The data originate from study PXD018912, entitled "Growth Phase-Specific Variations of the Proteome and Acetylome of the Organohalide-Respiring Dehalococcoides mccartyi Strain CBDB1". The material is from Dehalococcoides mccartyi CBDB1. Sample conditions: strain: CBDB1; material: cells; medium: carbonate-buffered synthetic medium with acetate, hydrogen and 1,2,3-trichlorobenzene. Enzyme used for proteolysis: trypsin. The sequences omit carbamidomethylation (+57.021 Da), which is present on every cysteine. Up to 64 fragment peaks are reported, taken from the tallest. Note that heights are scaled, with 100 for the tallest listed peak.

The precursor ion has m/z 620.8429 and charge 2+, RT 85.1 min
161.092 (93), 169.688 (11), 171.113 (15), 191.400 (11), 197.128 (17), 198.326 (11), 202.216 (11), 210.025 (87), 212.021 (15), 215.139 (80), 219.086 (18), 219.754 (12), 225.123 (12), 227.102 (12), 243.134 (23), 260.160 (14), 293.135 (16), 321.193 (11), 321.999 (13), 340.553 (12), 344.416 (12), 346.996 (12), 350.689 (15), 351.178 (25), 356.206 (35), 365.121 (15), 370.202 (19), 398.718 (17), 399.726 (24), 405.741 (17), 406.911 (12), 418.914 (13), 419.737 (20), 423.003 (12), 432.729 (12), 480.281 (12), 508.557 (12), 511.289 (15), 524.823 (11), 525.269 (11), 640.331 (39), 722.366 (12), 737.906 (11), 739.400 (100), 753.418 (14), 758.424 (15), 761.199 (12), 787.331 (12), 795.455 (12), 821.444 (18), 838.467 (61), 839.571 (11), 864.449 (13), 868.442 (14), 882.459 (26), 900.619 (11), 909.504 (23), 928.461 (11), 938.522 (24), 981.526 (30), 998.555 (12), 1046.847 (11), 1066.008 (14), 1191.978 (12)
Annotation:
161.09 → y2
215.14 → a2
225.12 → b2-H2O
243.13 → b2
260.16 → y3
432.73 → b7-H2O^2
511.29 → internal-PEIK[+43.0058]
640.33 → internal-PEIK[+43.0058]E
739.40 → internal-PEIK[+43.0058]EV
753.42 → b6
864.45 → b7-H2O
882.46 → b7
981.53 → b8
998.56 → y9
Assignment: EIPEIK[+43.0058]EVVAA [90%]
Mods: carbamylation on K6; Molecular formula: C55H93N13O19; Monoisotopic mass: 1239.6711 Da; Error: +0.1 ppm; Backbone bonds with an ion: 5 of 10; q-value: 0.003; From protein: NifU protein, homolog (cbdbA1730, A0A916NWB4); Taxon: Dehalococcoides mccartyi; Measured neutral mass: 1239.671 Da; Residues whose order the peaks leave open: E1-I2, P3-K6